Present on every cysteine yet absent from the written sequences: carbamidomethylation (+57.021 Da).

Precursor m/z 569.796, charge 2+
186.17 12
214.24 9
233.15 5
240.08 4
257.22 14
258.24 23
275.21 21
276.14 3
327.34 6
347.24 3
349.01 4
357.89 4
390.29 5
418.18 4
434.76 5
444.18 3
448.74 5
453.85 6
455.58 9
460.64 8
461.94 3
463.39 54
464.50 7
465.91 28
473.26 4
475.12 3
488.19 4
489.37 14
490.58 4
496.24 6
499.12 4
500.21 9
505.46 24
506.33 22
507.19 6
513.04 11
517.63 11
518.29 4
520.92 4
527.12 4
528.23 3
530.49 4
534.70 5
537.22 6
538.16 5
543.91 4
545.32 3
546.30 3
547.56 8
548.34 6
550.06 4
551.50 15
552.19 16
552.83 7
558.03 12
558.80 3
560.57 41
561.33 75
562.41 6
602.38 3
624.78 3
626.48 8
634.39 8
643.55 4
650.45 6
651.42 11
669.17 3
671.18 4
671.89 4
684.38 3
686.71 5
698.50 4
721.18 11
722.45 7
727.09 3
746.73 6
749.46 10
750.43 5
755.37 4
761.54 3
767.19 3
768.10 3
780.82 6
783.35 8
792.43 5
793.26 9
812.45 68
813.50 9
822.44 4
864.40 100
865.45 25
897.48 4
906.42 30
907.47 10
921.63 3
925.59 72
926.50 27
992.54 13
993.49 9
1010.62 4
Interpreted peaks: y(2) = 275.21, y(3) = 390.29, y(4) = 489.37, y(5) = 626.48, y(6) = 755.37, y(7) = 812.45, y(8) = 925.59, y(8) 2+ = 463.39, y(9) 2+ = 513.04, b(2) = 214.24, b(3) = 327.34, b(6) = 650.45, b(7) = 749.46, b(8) = 864.40, b(9) = 992.54, y(2)-H2O = 257.22, y(2)-NH3 = 258.24, a(2) = 186.17, precursor-H2O 2+ = 560.57, b(7) isotope = 750.43, y(7) isotope = 813.50, b(8) isotope = 865.45, y(8) isotope = 926.50, b(9) isotope = 993.49
First choice: NVLGEHVDQK
Estimated confidence: very high
PTMs: none | Calculated mass: 1137.5778 Da | Share of listed intensity explained: 50% | Protein match: Alanine--tRNA ligase (KP509_17G026800, A0A8T2SWV6) | Position in protein: 614-623 | Protein's organism: Ceratopteris richardii | Order not fixed by the main ion series: none

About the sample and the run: The sample was prepared from Ceratopteris richardii. Conditions of this sample: run type: fraction series; material: frond extract; extract: native extract, size exclusion chromatography. Cleaved with trypsin. MS used: Orbitrap Fusion. Fragment masses are of low resolution, good to about 0.5 m/z.